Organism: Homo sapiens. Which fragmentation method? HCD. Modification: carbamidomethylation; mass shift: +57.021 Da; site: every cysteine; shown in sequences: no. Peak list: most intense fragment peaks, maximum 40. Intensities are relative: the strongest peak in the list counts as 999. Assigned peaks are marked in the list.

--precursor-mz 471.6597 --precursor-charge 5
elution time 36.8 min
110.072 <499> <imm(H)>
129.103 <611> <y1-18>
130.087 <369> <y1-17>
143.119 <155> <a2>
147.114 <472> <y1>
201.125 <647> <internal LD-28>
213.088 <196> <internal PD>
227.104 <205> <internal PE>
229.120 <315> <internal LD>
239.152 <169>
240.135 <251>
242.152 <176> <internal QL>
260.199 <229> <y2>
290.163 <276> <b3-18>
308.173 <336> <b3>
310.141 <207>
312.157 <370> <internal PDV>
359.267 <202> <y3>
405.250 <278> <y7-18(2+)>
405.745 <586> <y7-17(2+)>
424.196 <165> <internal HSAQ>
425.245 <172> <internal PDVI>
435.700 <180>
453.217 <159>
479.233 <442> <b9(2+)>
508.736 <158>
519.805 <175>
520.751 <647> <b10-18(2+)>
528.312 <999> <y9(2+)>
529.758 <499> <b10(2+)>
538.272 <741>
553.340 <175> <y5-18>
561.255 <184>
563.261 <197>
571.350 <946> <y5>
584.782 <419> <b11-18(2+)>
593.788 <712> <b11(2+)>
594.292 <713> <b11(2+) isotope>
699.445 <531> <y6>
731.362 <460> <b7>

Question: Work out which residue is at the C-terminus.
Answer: Lysine, written K.

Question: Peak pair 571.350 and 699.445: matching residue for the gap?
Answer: The step is 128.095; lysine (K) has residue mass 128.095 and matches it.

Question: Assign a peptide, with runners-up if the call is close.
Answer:
#1 GIHSAQHPETQLDLQKPDVIK [99%]

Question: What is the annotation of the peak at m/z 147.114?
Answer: The ion at m/z 147.114 is y1, corresponding to the last residue (K), charge 1+.

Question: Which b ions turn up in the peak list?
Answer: b3, b7, b9, b10 and b11.